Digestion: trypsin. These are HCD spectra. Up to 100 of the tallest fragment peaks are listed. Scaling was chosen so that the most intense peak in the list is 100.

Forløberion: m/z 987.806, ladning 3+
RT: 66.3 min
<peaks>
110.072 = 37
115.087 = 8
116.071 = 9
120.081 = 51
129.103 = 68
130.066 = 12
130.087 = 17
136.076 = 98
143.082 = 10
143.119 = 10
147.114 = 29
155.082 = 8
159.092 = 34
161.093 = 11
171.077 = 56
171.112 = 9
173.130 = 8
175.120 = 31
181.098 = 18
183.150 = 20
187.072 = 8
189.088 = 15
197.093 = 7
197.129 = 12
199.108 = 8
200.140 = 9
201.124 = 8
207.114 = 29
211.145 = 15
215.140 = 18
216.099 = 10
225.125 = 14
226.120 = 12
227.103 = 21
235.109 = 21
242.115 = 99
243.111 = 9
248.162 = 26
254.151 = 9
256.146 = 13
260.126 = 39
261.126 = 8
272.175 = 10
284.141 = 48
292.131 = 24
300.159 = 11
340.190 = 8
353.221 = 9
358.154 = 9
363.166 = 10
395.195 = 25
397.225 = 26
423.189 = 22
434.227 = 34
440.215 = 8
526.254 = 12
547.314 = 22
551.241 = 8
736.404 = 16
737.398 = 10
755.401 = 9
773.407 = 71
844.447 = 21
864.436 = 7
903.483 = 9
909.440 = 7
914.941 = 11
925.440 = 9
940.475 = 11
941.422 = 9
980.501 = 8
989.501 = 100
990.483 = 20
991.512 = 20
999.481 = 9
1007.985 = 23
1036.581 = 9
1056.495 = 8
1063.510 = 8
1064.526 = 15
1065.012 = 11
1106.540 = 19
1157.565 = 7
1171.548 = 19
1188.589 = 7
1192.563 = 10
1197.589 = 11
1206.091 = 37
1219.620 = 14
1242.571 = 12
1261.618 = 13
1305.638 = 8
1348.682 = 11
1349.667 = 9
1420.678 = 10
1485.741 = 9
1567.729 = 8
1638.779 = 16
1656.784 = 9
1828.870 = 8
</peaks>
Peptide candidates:
- STAYQPWIWTAGNHEIDFAPEIGETK (prob. 0.50)
- STAYQPWIWTAGNHELDFAPEIGETK (prob. 0.50)
Precursor neutral mass: 2960.396 Da
What each peak is for the first candidate: {"y1": 147.114, "y2": 248.162, "y4": 434.227, "y5": 547.314, "y7": 773.407, "y8": 844.447, "y9": 991.512, "y10": 1106.540, "y11": 1219.620, "y12": 1348.682, "y13": 1485.741, "y15": 1656.784, "y17": 1828.870, "y17++": 914.941, "y18++": 1007.985, "y19++": 1064.526, "y20++": 1157.565, "y21++": 1206.091, "b2": 189.088, "b3": 260.126, "b4": 423.189, "b5": 551.241, "b11": 1305.638, "y1-H2O": 129.103, "y1-NH3": 130.087, "y2-NH3++": 116.071, "y7-H2O": 755.401, "y15-H2O": 1638.779, "y18-NH3++": 999.481, "y21-NH3++": 1197.589, "y22-NH3++": 1261.618, "b2-H2O": 171.077, "b3-H2O": 242.115, "a2": 161.093, "a4": 395.195, "internal IG-CO": 143.119, "internal IG": 171.112, "internal GE": 187.072, "internal PE-CO": 199.108, "internal AY-CO": 207.114, "internal QP": 226.120, "internal PE": 227.103, "internal AY": 235.109, "internal AGN": 243.111, "internal PW-CO": 256.146, "internal PW": 284.141, "internal YQ": 292.131, "internal EIG": 300.159, "internal PEI": 340.190, "internal AYQ": 363.166, "internal PWI": 397.225, "internal PEIGE": 526.254, "imm. H": 110.072, "imm. F": 120.081, "imm. Y": 136.076, "imm. W": 159.092}